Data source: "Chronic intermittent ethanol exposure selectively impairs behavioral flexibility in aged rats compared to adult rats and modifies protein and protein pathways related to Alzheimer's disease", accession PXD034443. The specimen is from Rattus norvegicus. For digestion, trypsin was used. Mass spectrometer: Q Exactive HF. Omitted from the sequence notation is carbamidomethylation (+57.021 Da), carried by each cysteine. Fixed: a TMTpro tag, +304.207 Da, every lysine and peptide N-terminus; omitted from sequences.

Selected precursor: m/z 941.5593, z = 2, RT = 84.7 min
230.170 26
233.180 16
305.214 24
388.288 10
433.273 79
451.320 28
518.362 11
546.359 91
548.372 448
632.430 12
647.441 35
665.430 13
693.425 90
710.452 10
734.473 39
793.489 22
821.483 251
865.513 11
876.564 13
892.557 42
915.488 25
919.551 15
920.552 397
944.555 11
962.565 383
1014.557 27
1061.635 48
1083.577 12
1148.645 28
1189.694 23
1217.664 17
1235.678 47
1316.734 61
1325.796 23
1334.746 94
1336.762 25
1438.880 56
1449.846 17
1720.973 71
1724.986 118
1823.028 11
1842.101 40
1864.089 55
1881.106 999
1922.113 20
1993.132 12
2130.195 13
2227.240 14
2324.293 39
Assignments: {"548.372": "y2", "920.552": "b5", "962.565": "y6", "821.483": "b4", "1334.746": "b9", "546.359": "b2", "693.425": "b3", "433.273": "b1", "1316.734": "b9-18", "1061.635": "y7", "1235.678": "b8", "892.557": "a5", "734.473": "y4", "647.441": "y3", "451.320": "y1", "1148.645": "b7", "1336.762": "y9", "305.214": "cleaved tag", "1189.694": "y8", "793.489": "a4", "1449.846": "y10", "1217.664": "b8-18", "665.430": "a3", "518.362": "a2", "865.513": "y5", "944.555": "y6-18"}
Best candidate: QLFQVPMSVPK
Match confidence: very high, 99%
Monoisotopic mass: 1881.1043 Da; Intensity explained: 59%; Bonds covered: 10 of 10; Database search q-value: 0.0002; From protein: Glutathione S-transferase kappa 1 (Gstk1, P24473); Organism: Rattus norvegicus; Order not shown by the fragments: none